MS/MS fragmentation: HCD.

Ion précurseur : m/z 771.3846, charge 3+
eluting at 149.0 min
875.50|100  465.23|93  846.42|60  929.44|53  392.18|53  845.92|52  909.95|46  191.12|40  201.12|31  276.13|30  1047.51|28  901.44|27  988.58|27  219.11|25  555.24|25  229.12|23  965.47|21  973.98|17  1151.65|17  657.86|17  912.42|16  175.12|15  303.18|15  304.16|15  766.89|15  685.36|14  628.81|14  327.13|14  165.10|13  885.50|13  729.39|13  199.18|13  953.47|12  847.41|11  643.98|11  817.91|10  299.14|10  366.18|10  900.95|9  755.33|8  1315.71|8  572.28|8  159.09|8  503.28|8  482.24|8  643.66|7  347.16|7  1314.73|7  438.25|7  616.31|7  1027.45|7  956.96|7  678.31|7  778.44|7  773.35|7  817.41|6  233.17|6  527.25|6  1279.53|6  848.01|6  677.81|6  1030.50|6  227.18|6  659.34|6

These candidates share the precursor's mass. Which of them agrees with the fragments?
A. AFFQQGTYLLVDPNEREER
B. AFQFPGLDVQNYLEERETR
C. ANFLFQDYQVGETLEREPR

A; AFFQQGTYLLVDPNEREER. Match counts for b and y ions: 15 for A, 4 for B and 1 for C.

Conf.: 0.99
Fragment ions: 175.12 y1, 191.12 a2, 199.18 int(LL-CO), 219.11 b2, 227.18 int(LL), 276.13 int(FQ), 304.16 y2, 366.18 b3, 465.23 y7++, 572.28 y9++, 628.81 y10++, 685.36 y11++, 755.33 int(PNEREE), 766.89 y12++, 817.41 y13++, 817.91 y13++ 13C, 845.92 y14++, 846.42 y14++ 13C, 900.95 y15-H2O++, 901.44 y15-NH3++, 909.95 y15++, 912.42 y7-NH3, 929.44 y7, 965.47 y16-NH3++, 973.98 y16++, 1027.45 y8-NH3, 1047.51 y17++